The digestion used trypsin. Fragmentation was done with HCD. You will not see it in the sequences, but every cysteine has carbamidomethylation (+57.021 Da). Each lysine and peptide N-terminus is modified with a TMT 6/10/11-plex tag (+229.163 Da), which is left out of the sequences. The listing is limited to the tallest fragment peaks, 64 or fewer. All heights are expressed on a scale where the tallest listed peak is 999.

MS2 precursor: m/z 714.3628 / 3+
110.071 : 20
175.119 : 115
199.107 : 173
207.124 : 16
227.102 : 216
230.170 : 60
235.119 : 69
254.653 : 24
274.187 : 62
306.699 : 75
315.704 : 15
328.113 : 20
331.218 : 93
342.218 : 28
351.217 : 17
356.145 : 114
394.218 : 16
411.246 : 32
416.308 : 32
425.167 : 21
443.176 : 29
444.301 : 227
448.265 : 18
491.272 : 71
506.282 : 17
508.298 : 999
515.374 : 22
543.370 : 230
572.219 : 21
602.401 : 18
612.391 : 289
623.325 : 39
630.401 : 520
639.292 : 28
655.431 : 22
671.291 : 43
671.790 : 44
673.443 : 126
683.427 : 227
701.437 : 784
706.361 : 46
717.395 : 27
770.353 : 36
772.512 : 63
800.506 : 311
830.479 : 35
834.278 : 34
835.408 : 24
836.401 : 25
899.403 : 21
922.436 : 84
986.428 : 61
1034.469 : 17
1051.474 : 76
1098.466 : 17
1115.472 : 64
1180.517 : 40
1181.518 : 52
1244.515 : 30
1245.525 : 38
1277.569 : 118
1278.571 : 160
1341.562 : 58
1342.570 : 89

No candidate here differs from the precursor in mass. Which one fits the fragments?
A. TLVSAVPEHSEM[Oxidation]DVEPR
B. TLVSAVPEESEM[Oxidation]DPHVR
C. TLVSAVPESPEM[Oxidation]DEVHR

(B)

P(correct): 0.99
Fragment ions: 175.119 y1, 274.187 y2, 411.246 y3, 508.298 y4, 254.653 y4++, 623.325 y5, 770.353 y6, 899.403 y7, 986.428 y8, 1115.472 y9, 1244.515 y10, 1341.562 y11, 671.291 y11++, 331.218 b1, 444.301 b2, 543.370 b3, 630.401 b4, 701.437 b5, 800.506 b6, 394.218 y3-NH3, 491.272 y4-NH3, 706.361 y6-CH4SO, 835.408 y7-CH4SO, 922.436 y8-CH4SO, 1051.474 y9-CH4SO, 1180.517 y10-CH4SO, 1277.569 y11-CH4SO, 639.292 y11-CH4SO++, 612.391 b4-H2O, 683.427 b5-H2O, 416.308 a2, 515.374 a3, 673.443 a5, 772.512 a6, 199.107 PE-CO internal, 207.124 PH-CO internal, 227.102 PE internal, 235.119 PH internal, 356.145 PEE internal, 443.176 PEES internal, 572.219 PEESE internal, 110.071 H immonium, 230.170 cleaved tag, 671.790 y11++ isotope, 1181.518 y10-CH4SO isotope, 1245.525 y10 isotope, 1278.571 y11-CH4SO isotope, 1342.570 y11 isotope